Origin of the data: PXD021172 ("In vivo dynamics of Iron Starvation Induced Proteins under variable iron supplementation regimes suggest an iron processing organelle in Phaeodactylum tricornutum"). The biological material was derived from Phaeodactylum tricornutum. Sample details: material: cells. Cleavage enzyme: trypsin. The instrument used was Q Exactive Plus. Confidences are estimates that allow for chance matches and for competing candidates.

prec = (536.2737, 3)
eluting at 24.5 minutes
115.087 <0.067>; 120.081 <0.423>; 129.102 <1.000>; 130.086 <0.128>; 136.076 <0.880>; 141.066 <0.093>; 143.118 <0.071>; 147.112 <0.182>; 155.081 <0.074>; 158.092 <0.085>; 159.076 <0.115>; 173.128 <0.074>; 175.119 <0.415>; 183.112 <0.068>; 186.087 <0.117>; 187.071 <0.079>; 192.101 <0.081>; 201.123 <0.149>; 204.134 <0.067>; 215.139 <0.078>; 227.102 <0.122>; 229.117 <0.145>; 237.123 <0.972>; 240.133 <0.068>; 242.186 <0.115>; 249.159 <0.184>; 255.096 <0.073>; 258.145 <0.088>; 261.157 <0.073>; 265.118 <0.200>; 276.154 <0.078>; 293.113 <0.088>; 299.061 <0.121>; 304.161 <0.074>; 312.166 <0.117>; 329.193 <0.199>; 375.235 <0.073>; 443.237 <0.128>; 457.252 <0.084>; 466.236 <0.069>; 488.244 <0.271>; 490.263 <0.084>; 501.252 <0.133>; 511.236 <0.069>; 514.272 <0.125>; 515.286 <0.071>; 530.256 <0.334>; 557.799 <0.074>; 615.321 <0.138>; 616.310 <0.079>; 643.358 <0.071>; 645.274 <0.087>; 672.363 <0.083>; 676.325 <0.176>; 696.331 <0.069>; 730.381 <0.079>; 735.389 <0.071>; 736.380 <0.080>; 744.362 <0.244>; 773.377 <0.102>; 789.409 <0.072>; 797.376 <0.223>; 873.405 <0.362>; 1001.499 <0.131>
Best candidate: no confident match
Neutral mass: 1605.799 Da